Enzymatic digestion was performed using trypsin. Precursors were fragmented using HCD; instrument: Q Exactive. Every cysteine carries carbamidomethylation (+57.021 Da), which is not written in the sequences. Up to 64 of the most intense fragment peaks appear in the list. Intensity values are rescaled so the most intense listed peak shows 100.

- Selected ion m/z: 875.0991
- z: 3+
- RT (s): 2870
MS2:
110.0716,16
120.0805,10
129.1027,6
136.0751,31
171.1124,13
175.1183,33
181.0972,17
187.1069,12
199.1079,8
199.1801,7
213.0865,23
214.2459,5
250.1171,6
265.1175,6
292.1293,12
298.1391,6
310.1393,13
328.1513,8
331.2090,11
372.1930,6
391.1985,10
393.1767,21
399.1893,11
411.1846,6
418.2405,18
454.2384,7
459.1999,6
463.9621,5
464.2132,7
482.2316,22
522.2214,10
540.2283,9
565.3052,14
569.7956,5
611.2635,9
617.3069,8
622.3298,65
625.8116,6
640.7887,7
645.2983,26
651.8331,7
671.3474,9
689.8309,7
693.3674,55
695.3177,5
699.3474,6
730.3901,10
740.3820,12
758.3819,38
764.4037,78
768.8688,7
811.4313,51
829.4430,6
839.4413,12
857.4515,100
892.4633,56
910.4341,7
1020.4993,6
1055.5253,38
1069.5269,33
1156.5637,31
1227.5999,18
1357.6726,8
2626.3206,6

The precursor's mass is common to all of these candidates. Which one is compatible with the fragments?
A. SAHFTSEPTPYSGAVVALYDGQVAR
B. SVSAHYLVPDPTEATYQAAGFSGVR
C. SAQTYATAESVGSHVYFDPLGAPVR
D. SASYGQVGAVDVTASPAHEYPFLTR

Result: B, SVSAHYLVPDPTEATYQAAGFSGVR. Matched b and y ions per candidate: 1 for A, 17 for B, 1 for C and 1 for D.

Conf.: secure, 99%
Marked peaks: 110.07: imm(H), 120.08: imm(F), 136.08: imm(Y), 171.11: int. PT-CO, 175.12: y1, 181.10: int. PT-H2O, 187.11: b2, 199.11: int. PT, 213.09: int. PD, 265.12: int. TY, 292.13: int. YQ, 310.14: int. PDP, 328.15: int. PTE, 331.21: y3, 391.20: int. FSGV, 393.18: int. TYQ, 399.19: int. PTEA, 411.18: int. PDPT, 418.24: y4, 454.24: a5, 459.20: int. SAHY, 464.21: int. ATYQ, 482.23: b5, 540.23: int. PDPTE, 565.31: y5, 611.26: int. PDPTEA, 617.31: a6, 622.33: y6, 645.30: b6, 689.83: b13-H2O^2, 693.37: y7, 730.39: a7, 758.38: b7, 764.40: y8, 768.87: y15-H2O^2, 839.44: b8-H2O, 857.45: b8, 892.46: y9, 1055.53: y10, 1069.53: b10, 1156.56: y11, 1227.60: y12